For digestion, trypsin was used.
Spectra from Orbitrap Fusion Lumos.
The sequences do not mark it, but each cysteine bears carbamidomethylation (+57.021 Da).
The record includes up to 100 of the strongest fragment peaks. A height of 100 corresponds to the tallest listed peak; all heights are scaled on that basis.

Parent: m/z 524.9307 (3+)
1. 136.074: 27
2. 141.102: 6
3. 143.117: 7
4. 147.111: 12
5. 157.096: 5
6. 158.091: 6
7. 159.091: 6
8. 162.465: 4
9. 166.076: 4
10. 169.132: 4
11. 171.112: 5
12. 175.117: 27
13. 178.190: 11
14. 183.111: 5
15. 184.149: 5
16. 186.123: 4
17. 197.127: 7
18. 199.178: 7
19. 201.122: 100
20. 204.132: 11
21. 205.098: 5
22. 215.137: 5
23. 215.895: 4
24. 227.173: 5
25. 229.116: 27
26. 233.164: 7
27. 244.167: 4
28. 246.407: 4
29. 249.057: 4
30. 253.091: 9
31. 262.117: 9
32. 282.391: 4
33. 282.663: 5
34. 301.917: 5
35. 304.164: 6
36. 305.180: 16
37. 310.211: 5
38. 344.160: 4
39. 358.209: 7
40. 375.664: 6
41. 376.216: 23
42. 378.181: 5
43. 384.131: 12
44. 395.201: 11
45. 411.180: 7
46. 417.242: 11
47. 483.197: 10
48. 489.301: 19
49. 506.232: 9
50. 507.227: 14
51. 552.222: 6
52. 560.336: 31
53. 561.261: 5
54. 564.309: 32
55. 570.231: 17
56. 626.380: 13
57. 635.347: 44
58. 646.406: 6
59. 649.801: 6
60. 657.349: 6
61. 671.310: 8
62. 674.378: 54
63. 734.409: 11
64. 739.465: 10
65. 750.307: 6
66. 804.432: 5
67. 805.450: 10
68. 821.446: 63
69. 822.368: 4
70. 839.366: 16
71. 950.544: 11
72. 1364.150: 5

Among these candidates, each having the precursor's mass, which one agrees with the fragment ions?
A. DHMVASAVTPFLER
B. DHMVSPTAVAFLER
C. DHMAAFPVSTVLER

DHMVSPTAVAFLER, labeled B.

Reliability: 99%
Peak annotations: 175.12 -> y1, 304.16 -> y2, 417.24 -> y3, 564.31 -> y4, 282.66 -> y4^2, 635.35 -> y5, 734.41 -> y6, 805.45 -> y7, 253.09 -> b2, 384.13 -> b3, 483.20 -> b4, 570.23 -> b5, 839.37 -> b8, 158.09 -> y1-NH3, 552.22 -> b5-H2O, 375.66 -> b7-H2O^2, 411.18 -> b8-H2O^2
Likely also present: DLFNAIATGK [z=2] - 147.11 -> y1, 204.13 -> y2, 229.12 -> b2, 305.18 -> y3, 376.22 -> y4, 489.30 -> y5, 560.34 -> y6, 561.26 -> b5, 674.38 -> y7, 821.45 -> y8